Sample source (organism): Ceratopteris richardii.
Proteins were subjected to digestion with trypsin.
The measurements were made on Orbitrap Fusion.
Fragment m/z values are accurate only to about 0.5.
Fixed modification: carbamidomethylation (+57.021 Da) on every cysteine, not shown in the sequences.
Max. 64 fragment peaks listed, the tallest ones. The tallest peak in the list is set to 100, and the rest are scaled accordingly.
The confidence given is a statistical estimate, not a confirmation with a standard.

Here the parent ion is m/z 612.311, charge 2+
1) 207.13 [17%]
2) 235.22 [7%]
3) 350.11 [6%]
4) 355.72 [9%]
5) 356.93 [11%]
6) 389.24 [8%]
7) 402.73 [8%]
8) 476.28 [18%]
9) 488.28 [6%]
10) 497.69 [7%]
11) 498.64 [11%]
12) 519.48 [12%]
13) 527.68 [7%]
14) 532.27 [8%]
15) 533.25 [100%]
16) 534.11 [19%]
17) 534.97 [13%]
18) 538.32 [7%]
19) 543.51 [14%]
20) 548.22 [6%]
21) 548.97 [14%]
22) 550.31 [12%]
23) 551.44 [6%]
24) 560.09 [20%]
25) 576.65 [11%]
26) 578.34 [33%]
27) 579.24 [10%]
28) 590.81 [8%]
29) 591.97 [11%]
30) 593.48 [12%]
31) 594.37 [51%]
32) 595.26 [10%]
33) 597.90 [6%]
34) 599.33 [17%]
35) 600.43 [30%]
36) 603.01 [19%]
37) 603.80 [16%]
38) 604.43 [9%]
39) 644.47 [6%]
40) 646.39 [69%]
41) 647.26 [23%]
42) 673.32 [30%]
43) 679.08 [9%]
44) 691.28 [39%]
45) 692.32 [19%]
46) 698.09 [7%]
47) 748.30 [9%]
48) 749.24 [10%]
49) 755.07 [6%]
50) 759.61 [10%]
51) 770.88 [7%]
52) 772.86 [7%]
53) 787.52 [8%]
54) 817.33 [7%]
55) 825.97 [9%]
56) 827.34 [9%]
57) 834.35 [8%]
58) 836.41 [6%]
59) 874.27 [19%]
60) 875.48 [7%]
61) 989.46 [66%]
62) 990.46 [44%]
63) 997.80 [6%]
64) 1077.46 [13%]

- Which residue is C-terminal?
  Lysine, symbol K.

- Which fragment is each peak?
  207.13 -> a2; 235.22 -> b2; 350.11 -> b3; 389.24 -> y3; 476.28 -> y4; 533.25 -> y5; 534.11 -> y5 isotope; 578.34 -> b5; 579.24 -> b5 isotope; 646.39 -> y6; 647.26 -> y6 isotope; 673.32 -> b6-H2O; 691.28 -> b6; 692.32 -> b6 isotope; 748.30 -> b7; 817.33 -> b8-H2O; 989.46 -> y9; 990.46 -> y9 isotope; 1077.46 -> b10

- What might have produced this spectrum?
  SFDDLLGSLEK (0.99)

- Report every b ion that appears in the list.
  b2, b3, b5, b6, b7 and b10.

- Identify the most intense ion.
  m/z 533.25 is labelled y5, which refers to the last 5 residues (GSLEK), charge 1+.

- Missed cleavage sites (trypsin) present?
  None.